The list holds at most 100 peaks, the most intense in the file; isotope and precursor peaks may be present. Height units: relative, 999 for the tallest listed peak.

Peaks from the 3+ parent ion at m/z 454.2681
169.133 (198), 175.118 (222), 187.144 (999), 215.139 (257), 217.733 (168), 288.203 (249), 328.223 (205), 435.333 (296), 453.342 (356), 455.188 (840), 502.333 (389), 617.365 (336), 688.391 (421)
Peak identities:
175.118 → y1
288.203 → y2
502.333 → y4
617.365 → y5
688.391 → y6
215.139 → b2
328.223 → b3
187.144 → a2
Interpretation: TLLMTIADTILR [very strong]
PTMs: none
Formula: C60H109N15O18S
Calculated mass: 1359.7796 Da
Precursor mass error: +2.1 ppm
From protein: Branched-chain amino acid ABC transporter, ATP-binding protein (SPO1938, Q5LS32)
Measured neutral mass: 1359.782 Da
Residues whose order the peaks leave open: T1-L2, M4-I6, T9-I10

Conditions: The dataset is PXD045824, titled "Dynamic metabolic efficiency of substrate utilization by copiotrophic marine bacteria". The study covers Alteromonas macleodii and Ruegeria pomeroyi DSS-3. The sample: strain: DSS-3; material: cells; medium: acetate. Enzyme: trypsin. Analysis was carried out on Orbitrap Fusion.